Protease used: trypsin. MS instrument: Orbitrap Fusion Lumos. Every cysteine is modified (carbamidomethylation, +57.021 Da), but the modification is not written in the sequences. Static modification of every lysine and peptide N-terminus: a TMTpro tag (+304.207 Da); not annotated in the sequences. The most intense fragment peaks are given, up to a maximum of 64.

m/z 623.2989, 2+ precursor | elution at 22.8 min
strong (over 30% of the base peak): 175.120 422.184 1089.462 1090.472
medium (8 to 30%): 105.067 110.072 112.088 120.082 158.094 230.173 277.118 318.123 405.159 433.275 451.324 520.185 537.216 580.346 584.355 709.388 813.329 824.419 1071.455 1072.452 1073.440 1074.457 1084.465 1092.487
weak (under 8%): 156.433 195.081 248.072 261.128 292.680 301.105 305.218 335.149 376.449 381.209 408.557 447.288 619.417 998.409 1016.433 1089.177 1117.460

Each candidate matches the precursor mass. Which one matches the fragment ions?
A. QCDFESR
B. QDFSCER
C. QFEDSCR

Option: C; peptide: QFEDSCR.

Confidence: firm
Assigned peaks: 112.088: immonium R-NH3, 120.082: immonium F, 158.094: y1-NH3, 175.120: y1, 248.072: int. SC, 277.118: int. FE, 305.218: tag ion, 318.123: y2-NH3, 335.149: y2, 405.159: y3-NH3, 422.184: y3, 433.275: b1, 520.185: y4-NH3, 537.216: y4, 580.346: b2, 709.388: b3, 813.329: y6, 824.419: b4